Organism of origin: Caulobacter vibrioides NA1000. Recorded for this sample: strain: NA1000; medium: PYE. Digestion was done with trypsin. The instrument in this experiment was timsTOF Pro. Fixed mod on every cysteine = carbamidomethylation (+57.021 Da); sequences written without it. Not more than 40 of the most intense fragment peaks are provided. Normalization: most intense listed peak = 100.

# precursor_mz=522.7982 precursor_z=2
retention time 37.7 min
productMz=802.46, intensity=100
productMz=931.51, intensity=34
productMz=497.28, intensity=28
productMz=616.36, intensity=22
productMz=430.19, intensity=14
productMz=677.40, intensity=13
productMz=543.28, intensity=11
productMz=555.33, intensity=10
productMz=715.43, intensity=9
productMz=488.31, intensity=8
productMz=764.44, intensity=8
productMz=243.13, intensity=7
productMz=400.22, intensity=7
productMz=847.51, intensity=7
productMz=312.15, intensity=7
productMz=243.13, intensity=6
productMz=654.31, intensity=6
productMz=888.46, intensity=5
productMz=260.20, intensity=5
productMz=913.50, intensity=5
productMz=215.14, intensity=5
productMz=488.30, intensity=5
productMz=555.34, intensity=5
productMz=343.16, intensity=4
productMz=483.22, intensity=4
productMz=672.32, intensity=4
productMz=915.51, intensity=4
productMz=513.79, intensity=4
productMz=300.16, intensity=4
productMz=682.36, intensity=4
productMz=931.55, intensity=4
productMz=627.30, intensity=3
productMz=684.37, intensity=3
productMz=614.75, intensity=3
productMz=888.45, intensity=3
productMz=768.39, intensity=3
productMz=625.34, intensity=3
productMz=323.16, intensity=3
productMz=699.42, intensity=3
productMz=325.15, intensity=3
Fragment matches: 215.14 [a2]; 243.13 [b2]; 260.20 [y2]; 312.15 [b3-H2O]; 430.19 [int. SVQD]; 513.79 [p-H2O^2]; 616.36 [y5]; 654.31 [b6-H2O]; 672.32 [b6]; 715.43 [y6]; 802.46 [y7]; 913.50 [y8-H2O]; 931.51 [y8]
Assignment: IQ[Deamidated]SVQDLLK (firm, 99%)
Mods: deamidation on Q2; Molecular formula: C46H81N11O16; Mass error: -4.2 ppm; Bonds covered: 6 of 8; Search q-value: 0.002; Species: Caulobacter vibrioides; Observed mass: 1043.582 Da; Stretches of unproven order: Q5-D6, L8-K9